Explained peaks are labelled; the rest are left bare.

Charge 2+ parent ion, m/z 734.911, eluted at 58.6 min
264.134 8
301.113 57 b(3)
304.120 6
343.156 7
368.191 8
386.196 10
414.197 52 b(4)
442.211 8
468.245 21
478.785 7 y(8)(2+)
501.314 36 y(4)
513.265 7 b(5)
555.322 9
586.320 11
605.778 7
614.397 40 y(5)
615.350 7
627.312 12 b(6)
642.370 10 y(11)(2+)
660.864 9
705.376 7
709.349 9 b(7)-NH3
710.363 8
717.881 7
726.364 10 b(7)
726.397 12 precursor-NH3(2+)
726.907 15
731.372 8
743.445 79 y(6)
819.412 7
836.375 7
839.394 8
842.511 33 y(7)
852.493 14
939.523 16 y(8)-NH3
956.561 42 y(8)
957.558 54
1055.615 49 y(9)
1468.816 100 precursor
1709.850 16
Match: ANDLVNVELPTRK, high, 99%
PTMs: none
Molecular formula: C63H109N19O21
Calculated mass: 1467.8045 Da
Matched intensity: 69%
Bond coverage: 8 of 12
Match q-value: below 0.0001
From protein: Uncharacterized protein C962.01 (SPCC962.01, O14065)
Location: 766-778
Organism: Schizosaccharomyces pombe
Order not fixed by the main ion series: A1-N2, P10-K13

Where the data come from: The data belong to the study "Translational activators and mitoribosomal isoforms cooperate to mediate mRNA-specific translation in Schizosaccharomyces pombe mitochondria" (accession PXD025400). Organism of origin: Schizosaccharomyces pombe 927. The study identifies translational activators (Cbp7, Cbp8) and partners controlling Cytb and Cox1 synthesis in fission yeast mitochondria. cMyc-tagged Cbp7, Mrh5 and Ppr4 were immunoprecipitated from mitochondrial extracts, with an untagged wild type as control, and co-purifying proteins were identified by LC-MS/MS. Anti-cMyc immunoprecipitation from mitochondria (Mg2+), short SDS-PAGE migration, Coomassie staining, in-gel trypsin digestion; nanoElute C18 Aurora column 100 min gradient, timsTOF Pro PASEF DDA, m/z 100-1700. Conditions of this sample: material: mitochondria; extract: anti-cMyc immunoprecipitate. Protease used: trypsin. Instrument used: timsTOF Pro.